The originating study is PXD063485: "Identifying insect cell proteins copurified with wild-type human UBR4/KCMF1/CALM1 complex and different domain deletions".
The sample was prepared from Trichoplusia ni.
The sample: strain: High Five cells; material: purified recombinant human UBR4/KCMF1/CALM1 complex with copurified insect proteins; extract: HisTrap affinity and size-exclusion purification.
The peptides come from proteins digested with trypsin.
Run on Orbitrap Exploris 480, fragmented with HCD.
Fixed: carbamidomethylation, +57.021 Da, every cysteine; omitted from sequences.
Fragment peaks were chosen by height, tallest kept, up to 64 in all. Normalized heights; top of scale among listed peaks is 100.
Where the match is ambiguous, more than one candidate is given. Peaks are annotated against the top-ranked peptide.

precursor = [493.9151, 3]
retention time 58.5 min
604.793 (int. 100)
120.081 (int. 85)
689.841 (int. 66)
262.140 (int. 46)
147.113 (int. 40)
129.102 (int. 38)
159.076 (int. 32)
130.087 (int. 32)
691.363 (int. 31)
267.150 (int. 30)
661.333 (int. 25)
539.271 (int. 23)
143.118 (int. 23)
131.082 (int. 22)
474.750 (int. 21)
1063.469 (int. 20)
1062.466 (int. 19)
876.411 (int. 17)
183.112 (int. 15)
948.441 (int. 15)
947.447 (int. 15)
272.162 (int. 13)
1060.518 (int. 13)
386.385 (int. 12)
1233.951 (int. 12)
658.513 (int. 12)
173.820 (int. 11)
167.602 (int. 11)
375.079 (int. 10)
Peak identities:
604.793 → y10 2+
689.841 → y12 2+
262.140 → y2
147.113 → y1
129.102 → y1-H2O
159.076 → b2
130.087 → y1-NH3
661.333 → y11 2+
539.271 → y9 2+
131.082 → a2
474.750 → y8 2+
272.162 → b3
1060.518 → y9-NH3
Best hit: TGIMEMRASLQDK (confidence 0.99)
Theoretical neutral mass: 1478.7221 Da; Mass error: +0.9 ppm; Share of listed intensity explained: 58%; Bonds covered: 7 of 12; Protein: Splicing factor 3B subunit 2 (LOC113505020, A0A7E5WRE5); Protein positions: 502-514; Species: Trichoplusia ni; Precursor neutral mass: 1478.723 Da; Order not shown by the fragments: M6-Q11